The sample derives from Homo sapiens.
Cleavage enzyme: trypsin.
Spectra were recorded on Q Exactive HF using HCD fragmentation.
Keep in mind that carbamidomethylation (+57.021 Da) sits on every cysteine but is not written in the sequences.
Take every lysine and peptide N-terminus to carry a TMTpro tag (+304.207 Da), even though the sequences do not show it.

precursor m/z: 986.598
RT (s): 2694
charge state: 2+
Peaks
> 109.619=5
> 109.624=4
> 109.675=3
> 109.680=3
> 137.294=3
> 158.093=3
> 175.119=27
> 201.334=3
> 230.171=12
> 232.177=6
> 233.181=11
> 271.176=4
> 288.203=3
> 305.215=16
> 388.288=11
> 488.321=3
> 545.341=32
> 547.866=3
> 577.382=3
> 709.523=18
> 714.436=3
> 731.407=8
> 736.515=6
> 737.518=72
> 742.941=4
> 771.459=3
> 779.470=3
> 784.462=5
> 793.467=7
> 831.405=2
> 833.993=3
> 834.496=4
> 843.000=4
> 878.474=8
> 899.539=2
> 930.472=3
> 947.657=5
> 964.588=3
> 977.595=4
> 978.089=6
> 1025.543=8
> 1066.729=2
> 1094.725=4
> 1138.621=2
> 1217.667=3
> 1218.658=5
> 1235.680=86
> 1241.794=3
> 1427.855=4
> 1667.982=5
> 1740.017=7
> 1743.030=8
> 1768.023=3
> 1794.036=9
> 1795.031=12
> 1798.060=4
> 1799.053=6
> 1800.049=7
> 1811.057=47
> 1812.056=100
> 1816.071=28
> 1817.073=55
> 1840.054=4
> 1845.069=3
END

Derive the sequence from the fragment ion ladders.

Charge 2+ and m/z 986.598 put the neutral mass of the precursor at 1971.181 Da.

Starting from water plus a proton (19.018), the y series reads from the C-terminus:
y1 175.119: +156.101 = R
y2 288.203: +113.084 = L/I
y4 488.321: +200.118 = a gap (could be L/I + S, or T + V, in either order)
y5 545.341: +57.020 = G
y(n) 731.407: +186.066 = a gap (could be W, or A + D, or E + G, in either order)
y(n) 878.474: +147.067 = F
y(n) 1025.543: +147.069 = F
y(n) 1138.621: +113.078 = L/I
y(n) 1235.680: +97.059 = P
Gap from the last y ion to MH+: 736.51 = K(+304.21) with the terminal +304.21

From the N-terminus, the b series, with one proton (1.007) as its origin:
b1 737.518: +736.511 = K(+304.21) with the terminal +304.21
b3 947.657: +210.139 = a gap (could be L/I + P, in either order)
b4 1094.725: +147.068 = F
b5 1241.794: +147.069 = F
b(n) 1427.855: +186.061 = a gap (could be W, or A + D, or E + G, in either order)

Sequence with mass gaps: KPLFF<gap 186.061>G<gap 200.118>LR. Leu and Ile weigh the same, so both are written L.

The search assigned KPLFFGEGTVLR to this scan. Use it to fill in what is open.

186.061 = GE (calculated 186.064)
200.118 = TV (calculated 200.116)
The peptide's calculated mass is 1971.180 Da.

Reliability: confident
Matched peaks: y11 (1235.680); b1 (737.518); y5 (545.341); y1 (175.119); a1 (709.523); cleaved tag (305.215); y7 (731.407); y9 (1025.543); y8 (878.474); b9++ (793.467); prec-NH3++ (978.089); b10-NH3 (1667.982); y11-NH3 (1218.658); b9-H2O++ (784.462); b3 (947.657); b10++ (843.000); b7 (1427.855); prec-H2O++ (977.595); b8++ (742.941); b10-NH3++ (834.496); y2-NH3 (271.176); b4 (1094.725); y2 (288.203); b7++ (714.436); y4 (488.321); b5 (1241.794); b10-H2O++ (833.993); y1-NH3 (158.093); y11-H2O (1217.667); y10 (1138.621); b11++ (899.539); a4 (1066.729)